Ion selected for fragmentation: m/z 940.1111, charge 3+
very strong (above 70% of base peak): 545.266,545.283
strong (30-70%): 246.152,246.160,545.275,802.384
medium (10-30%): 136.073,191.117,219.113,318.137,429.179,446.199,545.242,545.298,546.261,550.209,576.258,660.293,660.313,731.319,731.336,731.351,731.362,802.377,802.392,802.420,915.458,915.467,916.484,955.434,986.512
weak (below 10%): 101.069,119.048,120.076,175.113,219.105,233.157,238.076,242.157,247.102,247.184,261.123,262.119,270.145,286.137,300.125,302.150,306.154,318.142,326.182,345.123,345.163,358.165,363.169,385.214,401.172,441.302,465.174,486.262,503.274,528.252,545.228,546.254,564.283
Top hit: AFIDESYEDAVQAYTEALAADPSDAR (strong)
Bond coverage: 8 of 25; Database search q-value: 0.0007; Order not fixed by the main ion series: A1-F2, I3-E5, S6-A17, P22-D24, A25-R26
Fragment ions:
- 246.152: y2
- 545.266: y5
- 660.293: y6
- 731.336: y7
- 802.377: y8
- 915.458: y9
- 219.113: b2
- 576.258: b5
- 191.117: a2
- 286.137: internal DAV

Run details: The sample was obtained from Chlamydomonas reinhardtii. The digest was prepared with trypsin. Analysis was carried out on TripleTOF 5600.